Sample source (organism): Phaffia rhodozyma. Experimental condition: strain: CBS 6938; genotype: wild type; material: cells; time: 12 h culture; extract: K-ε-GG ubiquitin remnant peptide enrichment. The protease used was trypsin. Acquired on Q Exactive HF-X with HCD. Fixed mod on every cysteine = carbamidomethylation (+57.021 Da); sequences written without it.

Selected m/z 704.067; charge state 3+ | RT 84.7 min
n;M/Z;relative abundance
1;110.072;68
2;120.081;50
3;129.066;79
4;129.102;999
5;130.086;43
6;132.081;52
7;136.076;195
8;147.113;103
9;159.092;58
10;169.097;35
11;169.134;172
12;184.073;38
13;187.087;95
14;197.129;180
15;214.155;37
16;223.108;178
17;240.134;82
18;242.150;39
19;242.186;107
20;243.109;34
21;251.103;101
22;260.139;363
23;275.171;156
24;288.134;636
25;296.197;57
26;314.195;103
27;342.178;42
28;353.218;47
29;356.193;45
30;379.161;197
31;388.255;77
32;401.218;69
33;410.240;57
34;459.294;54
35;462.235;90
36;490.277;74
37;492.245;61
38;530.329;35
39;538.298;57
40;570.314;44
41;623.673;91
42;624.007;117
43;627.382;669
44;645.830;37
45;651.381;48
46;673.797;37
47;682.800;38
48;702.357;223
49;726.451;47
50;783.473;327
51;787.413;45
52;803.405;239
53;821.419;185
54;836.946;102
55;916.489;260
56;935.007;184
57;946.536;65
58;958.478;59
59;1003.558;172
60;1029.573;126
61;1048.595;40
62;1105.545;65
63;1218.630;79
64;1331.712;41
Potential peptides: {"IKPVVNQILFHPYVWEK": "almost certain"}
Modified residues: none
Molecular formula: C104H156N24O23
Theoretical neutral mass: 2109.1775 Da
Matched intensity: 41%
Cleavages seen: 10 of 16
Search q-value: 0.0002
Organism: Phaffia rhodozyma
Precursor neutral mass: 2109.179 Da
Ion assignments:
- 110.072: imm(H)
- 120.081: imm(F)
- 129.102: y1-H2O
- 130.086: y1-NH3
- 136.076: imm(Y)
- 147.113: y1
- 159.092: imm(W)
- 223.108: y3-NH3(2+)
- 242.186: b2
- 296.197: internal-PVV
- 342.178: internal-VNQ
- 356.193: internal-NQI
- 410.240: internal-PVVN
- 462.235: y3
- 538.298: internal-PVVNQ
- 623.673: y15(3+)
- 624.007: y15(3+) M+1
- 651.381: internal-PVVNQI
- 787.413: y12(2+)
- 803.405: y6-H2O
- 821.419: y6
- 836.946: y13(2+)
- 935.007: y15(2+)
- 958.478: y7
- 1105.545: y8
- 1218.630: y9
- 1331.712: y10